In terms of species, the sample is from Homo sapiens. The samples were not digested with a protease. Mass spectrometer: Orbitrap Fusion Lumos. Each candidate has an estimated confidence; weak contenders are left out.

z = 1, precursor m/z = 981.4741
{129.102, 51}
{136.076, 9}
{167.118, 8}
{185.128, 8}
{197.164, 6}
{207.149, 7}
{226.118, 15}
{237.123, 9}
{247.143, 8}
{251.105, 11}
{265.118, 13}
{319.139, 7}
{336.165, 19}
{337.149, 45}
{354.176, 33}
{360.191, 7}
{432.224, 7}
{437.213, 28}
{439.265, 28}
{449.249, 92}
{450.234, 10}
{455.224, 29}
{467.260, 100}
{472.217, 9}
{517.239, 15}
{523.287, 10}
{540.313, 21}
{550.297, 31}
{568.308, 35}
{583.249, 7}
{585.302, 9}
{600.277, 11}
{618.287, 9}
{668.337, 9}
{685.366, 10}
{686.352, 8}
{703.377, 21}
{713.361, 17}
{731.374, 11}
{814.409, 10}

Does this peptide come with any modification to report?
Yes, the peptide has cyclisation to pyroglutamate on the N-terminus.

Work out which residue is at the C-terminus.
Methionine, M.

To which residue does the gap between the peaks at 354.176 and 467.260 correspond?
The gap equals 113.084 and corresponds to leucine or isoleucine (L/I), which has a residue mass of 113.084.

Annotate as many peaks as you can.
251.105,y2 +TM
354.176,b3 +(-17.03)-QNK
467.260,b4 +L
568.308,b5 +T
731.374,b6 +Y
449.249,b4-H2O
450.234,b4-NH3
550.297,b5-H2O
713.361,b6-H2O
814.409,b7-H2O
439.265,a4
540.313,a5
703.377,a6
237.123,int. TY-CO
265.118,int. TY
136.076,immonium Y

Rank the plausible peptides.
1. (-17.03)-QNKLTYTM	0.99